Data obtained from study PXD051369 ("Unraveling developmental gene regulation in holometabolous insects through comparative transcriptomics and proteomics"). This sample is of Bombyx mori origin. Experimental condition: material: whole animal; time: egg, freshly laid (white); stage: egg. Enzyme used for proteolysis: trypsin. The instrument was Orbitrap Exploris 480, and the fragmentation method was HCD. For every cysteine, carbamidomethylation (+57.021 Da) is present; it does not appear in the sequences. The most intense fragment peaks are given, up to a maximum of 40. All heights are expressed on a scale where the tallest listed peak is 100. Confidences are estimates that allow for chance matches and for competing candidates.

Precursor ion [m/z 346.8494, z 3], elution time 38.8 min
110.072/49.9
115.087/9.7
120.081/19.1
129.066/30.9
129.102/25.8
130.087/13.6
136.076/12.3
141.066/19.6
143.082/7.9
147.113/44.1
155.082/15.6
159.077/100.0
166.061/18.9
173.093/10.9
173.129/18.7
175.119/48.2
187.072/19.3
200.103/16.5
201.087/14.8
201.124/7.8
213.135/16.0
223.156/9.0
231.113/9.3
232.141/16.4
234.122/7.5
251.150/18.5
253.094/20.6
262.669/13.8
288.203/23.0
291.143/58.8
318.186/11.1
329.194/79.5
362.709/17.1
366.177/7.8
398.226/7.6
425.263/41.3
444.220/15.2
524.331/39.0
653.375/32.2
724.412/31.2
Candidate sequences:
1) DAGAAEVHIR | high
Monoisotopic mass: 1037.5254 Da | Precursor mass error: +0.9 ppm | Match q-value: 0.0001 | Neutral mass: 1037.526 Da | Order not fixed by the main ion series: D1-A2
Peak labels:
110.072/49.9 Imm-H
115.087/9.7 int AA-CO
120.081/19.1 ?
129.066/30.9 int AG
129.102/25.8 ?
130.087/13.6 ?
136.076/12.3 ?
141.066/19.6 ?
143.082/7.9 int AA
147.113/44.1 ?
155.082/15.6 ?
159.077/100.0 a2
166.061/18.9 ?
173.093/10.9 int AE-CO
173.129/18.7 ?
175.119/48.2 y1
187.072/19.3 b2
200.103/16.5 int AGA
201.087/14.8 int AE
201.124/7.8 ?
213.135/16.0 y3++
223.156/9.0 int HI-CO
231.113/9.3 ?
232.141/16.4 ?
234.122/7.5 ?
251.150/18.5 int HI
253.094/20.6 ?
262.669/13.8 y4++
288.203/23.0 y2
291.143/58.8 ?
318.186/11.1 y5-H2O++
329.194/79.5 ?
362.709/17.1 y6++
366.177/7.8 int EVH
398.226/7.6 y7++
425.263/41.3 y3
444.220/15.2 ?
524.331/39.0 y4
653.375/32.2 y5
724.412/31.2 y6